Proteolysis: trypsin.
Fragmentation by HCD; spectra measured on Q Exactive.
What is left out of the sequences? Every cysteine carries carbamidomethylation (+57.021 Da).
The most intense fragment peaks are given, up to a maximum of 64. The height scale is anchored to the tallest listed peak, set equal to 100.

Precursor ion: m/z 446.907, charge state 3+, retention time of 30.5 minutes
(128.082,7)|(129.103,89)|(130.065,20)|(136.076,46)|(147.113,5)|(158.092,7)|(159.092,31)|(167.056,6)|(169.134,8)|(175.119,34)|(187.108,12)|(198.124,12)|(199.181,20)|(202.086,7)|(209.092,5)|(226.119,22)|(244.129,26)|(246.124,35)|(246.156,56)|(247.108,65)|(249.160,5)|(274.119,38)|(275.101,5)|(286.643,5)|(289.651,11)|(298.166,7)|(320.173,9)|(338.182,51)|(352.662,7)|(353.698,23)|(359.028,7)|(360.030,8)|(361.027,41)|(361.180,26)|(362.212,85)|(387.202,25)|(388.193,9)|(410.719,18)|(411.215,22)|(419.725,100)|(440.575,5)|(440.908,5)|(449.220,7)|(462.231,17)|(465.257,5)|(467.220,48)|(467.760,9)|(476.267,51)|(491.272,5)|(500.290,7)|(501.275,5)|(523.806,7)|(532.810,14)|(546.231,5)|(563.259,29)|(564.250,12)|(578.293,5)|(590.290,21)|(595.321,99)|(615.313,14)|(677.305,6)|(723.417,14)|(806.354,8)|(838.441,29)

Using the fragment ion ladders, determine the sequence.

The precursor at m/z 446.907 with charge 3+ has a neutral mass of 1337.699 Da.

y series, C-terminal residue first, counted from water plus a proton (19.018):
y1 175.119: +156.101 = R
y2 338.182: +163.063 = Y
y3 467.220: +129.038 = E
y4 595.321: +128.101 = K
y5 723.417: +128.096 = K
y6 838.441: +115.024 = D
Difference between MH+ and the last y ion: 500.27 = residues left unassigned

b series read N-terminus first; origin at a proton (1.007):
b 275.101: +274.094 = residues left unassigned
b 501.275: +226.174 = a mass that would fit L/I + L/I

Combined: <gap 274.094><gap 226.174>DKKEYR. These steps give only the mass of each gap.

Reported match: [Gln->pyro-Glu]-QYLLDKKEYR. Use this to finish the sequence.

274.094: [Gln->pyro-Glu]-QY, 274.095 by calculation
226.174: LL, 226.168 by calculation
The whole peptide comes to 1337.698 Da, against 1337.699 measured.

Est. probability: 99%
Marked peaks:
136.076  Y immonium
158.092  y1-NH3
175.119  y1
244.129  internal-DK
247.108  a2
275.101  b2
289.651  y4-NH3++
298.166  y4++
320.173  y2-H2O
338.182  y2
353.698  y5-NH3++
362.212  y5++
410.719  y6-H2O++
411.215  y6-NH3++
419.725  y6++
440.908  precursor-H2O+++
467.220  y3
476.267  y7++
501.275  b4
523.806  y8-H2O++
532.810  y8++
578.293  y4-NH3
595.321  y4
723.417  y5
838.441  y6